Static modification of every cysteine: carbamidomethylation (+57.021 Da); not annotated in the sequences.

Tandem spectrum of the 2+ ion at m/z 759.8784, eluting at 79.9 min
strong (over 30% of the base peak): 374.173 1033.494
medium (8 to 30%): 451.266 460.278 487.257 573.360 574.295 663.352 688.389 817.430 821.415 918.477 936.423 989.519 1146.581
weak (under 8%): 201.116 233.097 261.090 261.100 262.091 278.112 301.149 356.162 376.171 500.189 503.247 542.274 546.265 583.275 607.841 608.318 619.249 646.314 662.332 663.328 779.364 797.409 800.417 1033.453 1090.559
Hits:
* DIAETATEDIEAIK (very strong, 99%)
Modifications: none; Error: -2.5 ppm; Intensity explained: 23%; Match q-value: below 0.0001; Protein's organism: Schizosaccharomyces pombe; Precursor neutral mass: 1517.742 Da; Residues whose order the peaks leave open: D1-E4, E11-K14
Peak assignments: 989.519 y9 | 918.477 y8 | 817.430 y7 | 460.278 y4 | 573.360 y5 | 688.389 y6 | 1090.559 y10 | 583.275 b6-H2O | 800.417 y7-NH3
Probable co-eluting peptide: EMLLPDGTPDYLR [z=2] - 261.090 b2 | 374.173 b3 | 451.266 y3 | 487.257 b4 | 821.415 y7 | 1033.494 y9 | 1146.581 y10

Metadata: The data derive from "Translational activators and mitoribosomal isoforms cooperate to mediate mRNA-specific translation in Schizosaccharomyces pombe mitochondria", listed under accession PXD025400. Sample source (organism): Schizosaccharomyces pombe 927. Protein cleavage by trypsin. Note that the instrument was timsTOF Pro.